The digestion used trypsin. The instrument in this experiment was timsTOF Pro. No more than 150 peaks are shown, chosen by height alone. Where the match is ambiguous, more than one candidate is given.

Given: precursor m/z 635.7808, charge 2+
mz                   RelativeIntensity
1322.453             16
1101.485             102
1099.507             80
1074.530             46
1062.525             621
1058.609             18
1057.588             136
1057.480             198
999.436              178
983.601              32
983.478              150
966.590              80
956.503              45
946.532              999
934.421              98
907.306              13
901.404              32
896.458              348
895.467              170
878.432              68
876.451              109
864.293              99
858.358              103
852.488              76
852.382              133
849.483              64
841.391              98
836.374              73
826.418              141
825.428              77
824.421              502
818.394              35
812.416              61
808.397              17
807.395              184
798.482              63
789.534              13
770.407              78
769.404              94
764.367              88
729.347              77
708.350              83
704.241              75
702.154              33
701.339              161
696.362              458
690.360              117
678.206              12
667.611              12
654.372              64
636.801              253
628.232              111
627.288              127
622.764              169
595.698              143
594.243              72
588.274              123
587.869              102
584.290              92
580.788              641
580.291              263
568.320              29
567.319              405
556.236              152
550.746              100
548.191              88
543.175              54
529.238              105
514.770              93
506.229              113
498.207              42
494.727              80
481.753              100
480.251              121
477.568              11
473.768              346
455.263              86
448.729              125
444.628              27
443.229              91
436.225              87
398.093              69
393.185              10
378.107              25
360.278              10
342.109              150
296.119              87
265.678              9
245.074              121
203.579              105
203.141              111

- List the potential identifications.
  1. DEMAQEGGIHAL, probability 0.99

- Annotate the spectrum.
  203.141,y2
245.074,b2
567.319,y6
568.320,y6 M+1
627.288,precursor-NH3²⁺
696.362,y7
704.241,b6
807.395,y8-NH3
808.397,y8-NH3 M+1
824.421,y8
825.428,y8 M+1
878.432,y9-NH3
895.467,y9